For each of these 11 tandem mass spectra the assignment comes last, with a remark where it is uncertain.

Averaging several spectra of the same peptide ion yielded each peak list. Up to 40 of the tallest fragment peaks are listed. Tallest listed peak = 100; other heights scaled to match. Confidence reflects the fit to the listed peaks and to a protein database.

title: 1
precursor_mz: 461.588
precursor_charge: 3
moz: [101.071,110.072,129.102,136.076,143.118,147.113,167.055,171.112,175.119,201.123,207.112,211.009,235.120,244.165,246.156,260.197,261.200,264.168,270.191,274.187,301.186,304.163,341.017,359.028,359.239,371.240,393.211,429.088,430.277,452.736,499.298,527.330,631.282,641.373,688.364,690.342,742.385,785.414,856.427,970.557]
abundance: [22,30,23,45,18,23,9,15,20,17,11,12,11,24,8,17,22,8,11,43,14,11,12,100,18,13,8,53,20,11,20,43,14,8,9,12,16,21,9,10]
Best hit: RLTQQDNPAIAR - almost certain
Elemental formula: C57H99N21O19
Backbone bonds with an ion: 9 of 11
Assignments:
* 101.071 = immonium Q
* 175.119 = y1
* 246.156 = y2
* 264.168 = y5++
* 270.191 = b2
* 359.239 = y3
* 371.240 = b3
* 430.277 = y4
* 499.298 = b4
* 527.330 = y5
* 641.373 = y6
* 742.385 = b6
* 856.427 = b7

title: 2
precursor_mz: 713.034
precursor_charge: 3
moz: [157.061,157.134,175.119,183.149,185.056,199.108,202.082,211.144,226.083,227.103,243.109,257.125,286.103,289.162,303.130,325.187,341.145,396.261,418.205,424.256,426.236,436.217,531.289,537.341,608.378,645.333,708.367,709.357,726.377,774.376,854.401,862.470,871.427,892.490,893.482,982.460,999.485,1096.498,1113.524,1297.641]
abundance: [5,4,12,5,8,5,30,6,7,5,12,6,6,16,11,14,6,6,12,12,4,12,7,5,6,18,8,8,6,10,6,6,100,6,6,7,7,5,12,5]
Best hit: SNTPLN(deam)VLALNQPENIENR - about even; else SNTPLNVLALN(deam)QPENIENR - about even
Taxon: Escherichia coli
Assignments (top candidate):
* 175.119 = y1
* 183.149 = int. PL-CO
* 185.056 = b2-NH3
* 199.108 = int. TP
* 202.082 = b2
* 211.144 = int. PL
* 227.103 = int. PE
* 243.109 = int. NQ
* 286.103 = b3-NH3
* 289.162 = y2
* 303.130 = b3
* 341.145 = int. PEN
* 418.205 = y3
* 426.236 = int. NTPL
* 436.217 = y7++
* 531.289 = y4
* 645.333 = y5
* 709.357 = b7-H2O
* 774.376 = y6
* 854.401 = y7-NH3
* 871.427 = y7
* 982.460 = y8-NH3
* 999.485 = y8
* 1096.498 = y9-NH3
* 1113.524 = y9
* 1297.641 = y11

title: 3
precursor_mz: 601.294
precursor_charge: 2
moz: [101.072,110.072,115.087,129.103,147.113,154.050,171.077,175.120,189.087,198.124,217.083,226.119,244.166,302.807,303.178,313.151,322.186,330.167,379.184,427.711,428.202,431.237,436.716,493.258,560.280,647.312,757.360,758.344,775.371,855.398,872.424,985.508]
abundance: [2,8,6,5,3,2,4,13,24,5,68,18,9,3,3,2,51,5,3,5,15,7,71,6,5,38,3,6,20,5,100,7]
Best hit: SELPQSEQQR - almost certain
Elemental formula: C48H80N16O20
Backbone bonds with an ion: 8 of 9
Assignments:
* 101.072 = immonium Q
* 175.120 = y1
* 189.087 = a2
* 198.124 = int. PQ-CO
* 217.083 = b2
* 226.119 = int. PQ
* 303.178 = y2
* 313.151 = int. PQS
* 330.167 = b3
* 379.184 = y6-H2O++
* 427.711 = y7-H2O++
* 428.202 = y7-NH3++
* 431.237 = y3
* 436.716 = y7++
* 493.258 = y8++
* 560.280 = y4
* 647.312 = y5
* 757.360 = y6-H2O
* 758.344 = y6-NH3
* 775.371 = y6
* 855.398 = y7-NH3
* 872.424 = y7
* 985.508 = y8

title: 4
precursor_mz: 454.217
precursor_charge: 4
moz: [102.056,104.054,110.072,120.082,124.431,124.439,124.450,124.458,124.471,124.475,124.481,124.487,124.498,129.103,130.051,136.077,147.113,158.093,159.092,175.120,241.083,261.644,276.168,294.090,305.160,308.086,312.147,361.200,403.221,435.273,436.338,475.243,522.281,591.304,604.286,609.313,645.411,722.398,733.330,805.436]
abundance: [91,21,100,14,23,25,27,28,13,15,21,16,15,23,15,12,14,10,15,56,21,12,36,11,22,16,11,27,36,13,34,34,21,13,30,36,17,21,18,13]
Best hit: RHIDSLTEEEENWR - almost certain
Elemental formula: C76H116N24O28
Backbone bonds with an ion: 8 of 13
Taxon: Escherichia coli
Assignments:
* 102.056 = immonium E
* 110.072 = immonium H
* 158.093 = y1-NH3
* 159.092 = immonium W
* 175.120 = y1
* 261.644 = b4++
* 305.160 = b5++
* 361.200 = y2
* 403.221 = b7-H2O++
* 475.243 = y3
* 522.281 = b4
* 591.304 = b5-H2O
* 604.286 = y4
* 609.313 = b5
* 722.398 = b6
* 733.330 = y5
* 805.436 = b7-H2O

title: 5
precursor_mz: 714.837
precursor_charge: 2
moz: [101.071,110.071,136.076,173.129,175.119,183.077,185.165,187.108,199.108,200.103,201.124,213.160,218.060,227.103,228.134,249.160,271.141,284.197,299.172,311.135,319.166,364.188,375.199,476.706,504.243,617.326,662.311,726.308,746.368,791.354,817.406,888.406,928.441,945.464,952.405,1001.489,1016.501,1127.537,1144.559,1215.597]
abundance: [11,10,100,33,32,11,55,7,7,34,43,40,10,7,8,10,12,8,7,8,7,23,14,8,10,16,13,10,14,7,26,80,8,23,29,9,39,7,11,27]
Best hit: SLYLPESESM(ox)TR - highly likely
Elemental formula: C60H97N15O23S
Backbone bonds with an ion: 5 of 11
Taxon: Escherichia coli
Assignments:
* 136.076 = immonium Y
* 173.129 = a2
* 175.119 = y1
* 201.124 = b2
* 364.188 = b3
* 476.706 = y8++
* 662.311 = y11-H2O++
* 726.308 = y6
* 791.354 = y7-CH4SO
* 888.406 = y8-CH4SO
* 952.405 = y8
* 1001.489 = y9-CH4SO

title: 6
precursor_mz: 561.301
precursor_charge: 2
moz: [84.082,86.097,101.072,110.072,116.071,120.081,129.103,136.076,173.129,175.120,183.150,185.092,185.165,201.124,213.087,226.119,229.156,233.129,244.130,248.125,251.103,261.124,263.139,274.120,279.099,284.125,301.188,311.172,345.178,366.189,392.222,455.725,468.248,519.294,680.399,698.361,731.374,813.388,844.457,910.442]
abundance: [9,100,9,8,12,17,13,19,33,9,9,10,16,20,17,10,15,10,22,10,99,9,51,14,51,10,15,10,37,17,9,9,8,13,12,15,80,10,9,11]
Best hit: SLATAFQDLR - about even
Assignments:
* 86.097 = immonium L/I
* 101.072 = immonium Q
* 120.081 = immonium F
* 173.129 = a2
* 175.120 = y1
* 201.124 = b2
* 226.119 = int. ATA-H2O
* 244.130 = int. ATA
* 366.189 = y6-H2O++
* 731.374 = y6-H2O

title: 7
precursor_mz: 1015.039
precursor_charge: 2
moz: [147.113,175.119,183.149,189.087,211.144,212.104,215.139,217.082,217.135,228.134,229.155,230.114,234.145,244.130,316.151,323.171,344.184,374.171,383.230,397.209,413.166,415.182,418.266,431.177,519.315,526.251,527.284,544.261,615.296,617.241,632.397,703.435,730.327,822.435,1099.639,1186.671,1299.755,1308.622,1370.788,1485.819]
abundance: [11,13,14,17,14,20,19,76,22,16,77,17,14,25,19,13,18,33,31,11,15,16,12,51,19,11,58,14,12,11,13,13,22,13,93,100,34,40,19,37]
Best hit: SEVDIDALSPDLAALTAISK - almost certain
Elemental formula: C88H149N21O33
Backbone bonds with an ion: 14 of 19
Assignments:
* 147.113 = y1
* 189.087 = a2
* 215.139 = int. LT
* 217.082 = b2
* 234.145 = y2
* 316.151 = b3
* 397.209 = int. PDLA
* 413.166 = b4-H2O
* 415.182 = int. DIDA
* 418.266 = y4
* 431.177 = b4
* 519.315 = y5
* 526.251 = b5-H2O
* 544.261 = b5
* 632.397 = y6
* 703.435 = y7
* 730.327 = b7
* 1099.639 = y11
* 1186.671 = y12
* 1299.755 = y13
* 1370.788 = y14
* 1485.819 = y15

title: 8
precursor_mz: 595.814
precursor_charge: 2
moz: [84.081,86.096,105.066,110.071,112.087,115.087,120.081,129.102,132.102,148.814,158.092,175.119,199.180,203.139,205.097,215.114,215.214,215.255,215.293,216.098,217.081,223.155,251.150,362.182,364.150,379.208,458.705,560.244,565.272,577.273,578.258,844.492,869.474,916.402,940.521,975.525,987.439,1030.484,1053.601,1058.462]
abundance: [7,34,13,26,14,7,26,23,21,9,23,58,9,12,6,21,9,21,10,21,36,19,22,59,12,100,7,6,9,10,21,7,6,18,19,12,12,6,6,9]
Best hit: SQMDDKVLVR - highly likely
Elemental formula: C49H87N15O17S
Backbone bonds with an ion: 3 of 9
Taxon: Escherichia coli
Assignments:
* 84.081 = immonium K-NH3
* 86.096 = immonium L/I
* 112.087 = immonium R-NH3
* 158.092 = y1-NH3
* 175.119 = y1
* 216.098 = b2
* 844.492 = y7
* 975.525 = y8

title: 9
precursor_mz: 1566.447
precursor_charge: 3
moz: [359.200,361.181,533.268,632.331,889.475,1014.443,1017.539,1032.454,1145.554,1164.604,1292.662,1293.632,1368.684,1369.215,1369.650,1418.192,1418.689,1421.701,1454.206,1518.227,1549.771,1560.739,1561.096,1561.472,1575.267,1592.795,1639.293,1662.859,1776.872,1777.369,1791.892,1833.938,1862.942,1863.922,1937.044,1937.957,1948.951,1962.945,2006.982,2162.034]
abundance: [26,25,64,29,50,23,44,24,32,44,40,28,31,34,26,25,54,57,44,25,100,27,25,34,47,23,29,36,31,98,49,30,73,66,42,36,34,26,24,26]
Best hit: SGASVGIDDMVIPEKKHEIISEAEAEVAEIQEQFQSGLVTAGER - highly likely
Elemental formula: C201H326N54O73S
Backbone bonds with an ion: 17 of 43
Taxon: Escherichia coli
Assignments:
* 361.181 = y3
* 533.268 = y5
* 632.331 = y6
* 889.475 = y9
* 1014.443 = b11-H2O
* 1017.539 = y10
* 1032.454 = b11
* 1145.554 = b12
* 1164.604 = y11
* 1292.662 = y12
* 1368.684 = b26++
* 1418.192 = b27++
* 1418.689 = b27++ isotope
* 1421.701 = y13
* 1518.227 = b29++
* 1549.771 = y14
* 1560.739 = p-NH3+++
* 1561.096 = p-NH3+++ isotope
* 1662.859 = y15
* 1776.872 = y32++
* 1777.369 = y32++ isotope
* 1791.892 = y16
* 1862.942 = y17
* 1863.922 = y17 isotope
* 2006.982 = b19
* 2162.034 = y20

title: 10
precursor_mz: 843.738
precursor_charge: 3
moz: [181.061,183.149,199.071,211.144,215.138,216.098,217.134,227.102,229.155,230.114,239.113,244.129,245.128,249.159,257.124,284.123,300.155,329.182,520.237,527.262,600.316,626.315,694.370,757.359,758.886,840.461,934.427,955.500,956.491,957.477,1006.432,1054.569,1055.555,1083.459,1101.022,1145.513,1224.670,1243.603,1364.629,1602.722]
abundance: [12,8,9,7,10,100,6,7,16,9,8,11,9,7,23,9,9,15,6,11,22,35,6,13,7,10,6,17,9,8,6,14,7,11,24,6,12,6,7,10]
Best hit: SQLPGMVEDAMKGDIDLEPFVTH - about even
Assignments:
* 199.071 = b2-NH3
* 216.098 = b2
* 239.113 = y2-H2O
* 257.124 = y2
* 329.182 = b3
* 600.316 = y5
* 957.477 = y8
* 1101.022 = y20++

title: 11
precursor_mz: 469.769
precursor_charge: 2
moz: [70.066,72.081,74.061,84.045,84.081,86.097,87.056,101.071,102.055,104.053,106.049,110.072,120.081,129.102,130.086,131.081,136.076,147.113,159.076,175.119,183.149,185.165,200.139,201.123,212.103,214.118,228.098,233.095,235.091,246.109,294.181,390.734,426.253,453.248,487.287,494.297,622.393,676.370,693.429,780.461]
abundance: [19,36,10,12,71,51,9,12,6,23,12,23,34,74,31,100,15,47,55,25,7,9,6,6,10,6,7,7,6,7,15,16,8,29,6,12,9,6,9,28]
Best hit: SASAKSLFK - almost certain
Elemental formula: C42H71N11O13
Backbone bonds with an ion: 7 of 8
Taxon: Escherichia coli
Assignments:
* 84.081 = immonium K-NH3
* 86.097 = immonium L/I
* 120.081 = immonium F
* 129.102 = y1-H2O
* 130.086 = y1-NH3
* 131.081 = a2
* 147.113 = y1
* 159.076 = b2
* 200.139 = int. AK
* 201.123 = int. SL
* 214.118 = b5-H2O++
* 228.098 = b3-H2O
* 246.109 = b3
* 294.181 = y2
* 390.734 = y7++
* 426.253 = y8++
* 494.297 = y4
* 622.393 = y5
* 693.429 = y6
* 780.461 = y7

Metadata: The sample under study is from Escherichia coli. These are HCD spectra.